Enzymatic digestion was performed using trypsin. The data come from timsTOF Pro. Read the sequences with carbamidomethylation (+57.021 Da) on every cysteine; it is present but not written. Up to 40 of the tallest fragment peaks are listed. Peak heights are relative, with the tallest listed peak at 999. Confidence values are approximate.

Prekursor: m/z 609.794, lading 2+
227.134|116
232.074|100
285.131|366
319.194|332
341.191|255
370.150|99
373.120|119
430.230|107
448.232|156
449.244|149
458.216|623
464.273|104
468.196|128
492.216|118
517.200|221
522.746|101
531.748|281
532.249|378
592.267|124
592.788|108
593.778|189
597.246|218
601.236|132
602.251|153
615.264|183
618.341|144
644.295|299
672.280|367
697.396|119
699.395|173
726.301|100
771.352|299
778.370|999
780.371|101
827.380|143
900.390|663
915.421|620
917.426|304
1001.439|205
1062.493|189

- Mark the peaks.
  y3	319.194
y4	448.232
y6	618.341
y7	778.370
y8	915.421
y8(2+)	458.216
y9	1062.493
y9(2+)	531.748
b6	672.280
b7	771.352
b8	900.390
b9	1001.439
y4-H2O	430.230
y9-H2O(2+)	522.746
b9-H2O(2+)	492.216
int. CA	232.074
int. FH	285.131
int. HCAV	468.196

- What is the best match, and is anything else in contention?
  GVFHCAVETAK
Assignment confidence: confident
Next best: n/a

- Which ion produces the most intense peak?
  m/z 778.370 is identified as y7, representing the last 7 residues (CAVETAK), charge 1+.